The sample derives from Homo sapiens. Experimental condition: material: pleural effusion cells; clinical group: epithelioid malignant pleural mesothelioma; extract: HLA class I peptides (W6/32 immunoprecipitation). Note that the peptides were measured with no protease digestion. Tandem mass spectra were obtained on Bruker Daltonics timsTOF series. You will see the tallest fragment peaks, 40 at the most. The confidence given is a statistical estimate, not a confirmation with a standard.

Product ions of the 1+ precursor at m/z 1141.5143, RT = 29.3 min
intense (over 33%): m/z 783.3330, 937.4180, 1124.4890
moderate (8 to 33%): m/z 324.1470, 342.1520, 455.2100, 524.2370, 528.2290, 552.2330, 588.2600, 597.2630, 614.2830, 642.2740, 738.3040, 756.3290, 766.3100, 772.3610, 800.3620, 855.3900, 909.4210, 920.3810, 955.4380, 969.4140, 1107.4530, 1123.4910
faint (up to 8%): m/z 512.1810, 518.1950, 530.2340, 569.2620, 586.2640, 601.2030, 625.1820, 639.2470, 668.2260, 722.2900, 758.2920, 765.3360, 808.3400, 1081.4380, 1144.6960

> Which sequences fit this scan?
ATNVNNWHW
Estimated confidence: 0.99

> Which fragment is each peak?
* 324.15 = y2-H2O
* 342.15 = y2
* 528.23 = y3
* 552.23 = int(NNWH)
* 597.26 = b6-NH3
* 614.28 = b6
* 642.27 = y4
* 772.36 = a7
* 783.33 = b7-NH3
* 800.36 = b7
* 855.39 = y6
* 909.42 = a8
* 920.38 = b8-NH3
* 937.42 = b8
* 969.41 = y7
* 1123.49 = precursor-H2O
* 1124.49 = precursor-NH3

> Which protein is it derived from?
Activator of 90 kDa heat shock protein ATPase homolog 1 (AHSA1, O95433), residues 19 to 27.

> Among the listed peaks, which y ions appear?
y2, y3, y4, y6 and y7.

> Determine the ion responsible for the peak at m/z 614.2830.
You are looking at b6 at m/z 614.2830, which corresponds to the first 6 residues (ATNVNN), charge 1+.

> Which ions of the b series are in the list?
b6, b7 and b8.